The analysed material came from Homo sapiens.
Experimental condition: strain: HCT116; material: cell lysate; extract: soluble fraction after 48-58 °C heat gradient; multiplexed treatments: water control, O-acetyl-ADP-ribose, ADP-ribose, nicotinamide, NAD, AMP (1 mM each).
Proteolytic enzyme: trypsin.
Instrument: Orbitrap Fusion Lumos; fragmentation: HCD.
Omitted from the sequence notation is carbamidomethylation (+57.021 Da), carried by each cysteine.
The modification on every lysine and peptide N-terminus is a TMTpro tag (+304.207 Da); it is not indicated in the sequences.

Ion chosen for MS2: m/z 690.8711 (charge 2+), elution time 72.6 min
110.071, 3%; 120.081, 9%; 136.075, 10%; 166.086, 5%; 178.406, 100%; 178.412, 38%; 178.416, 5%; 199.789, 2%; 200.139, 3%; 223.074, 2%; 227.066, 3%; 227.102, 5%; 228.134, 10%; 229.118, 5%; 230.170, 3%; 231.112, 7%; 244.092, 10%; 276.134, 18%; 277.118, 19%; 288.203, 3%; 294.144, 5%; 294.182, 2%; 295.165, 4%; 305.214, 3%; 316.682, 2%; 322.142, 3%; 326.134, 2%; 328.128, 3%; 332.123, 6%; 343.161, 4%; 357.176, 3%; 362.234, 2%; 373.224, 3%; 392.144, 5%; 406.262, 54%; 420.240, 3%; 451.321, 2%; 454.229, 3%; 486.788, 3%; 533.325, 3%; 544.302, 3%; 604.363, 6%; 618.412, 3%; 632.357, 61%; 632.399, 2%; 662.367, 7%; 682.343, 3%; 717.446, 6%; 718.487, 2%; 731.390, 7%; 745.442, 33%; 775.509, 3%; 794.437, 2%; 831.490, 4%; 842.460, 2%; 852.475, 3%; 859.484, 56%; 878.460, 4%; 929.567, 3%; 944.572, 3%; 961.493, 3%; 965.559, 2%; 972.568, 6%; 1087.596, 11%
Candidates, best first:
1) TPELNLDQF | 0.99
Monoisotopic mass: 1379.7257 Da
Cleavages seen: 7 of 8
Protein match: Calnexin (CANX, P27824)
Organism: Homo sapiens
Specificity: one end was not made by the enzyme
Peak annotations:
120.081  immonium F
166.086  y1
200.139  LN-CO internal
227.102  PE internal
228.134  LN internal
229.118  LD internal
244.092  DQ internal
276.134  y2-H2O
277.118  y2-NH3
294.144  y2
305.214  cleaved tag
343.161  NLD internal
357.176  ELN internal
392.144  y3-NH3
406.262  b1
454.229  PELN internal
604.363  a3
632.357  b3
682.343  PELNLD internal
717.446  a4
745.442  b4
831.490  a5
842.460  b5-NH3
859.484  b5
944.572  a6
972.568  b6
1087.596  b7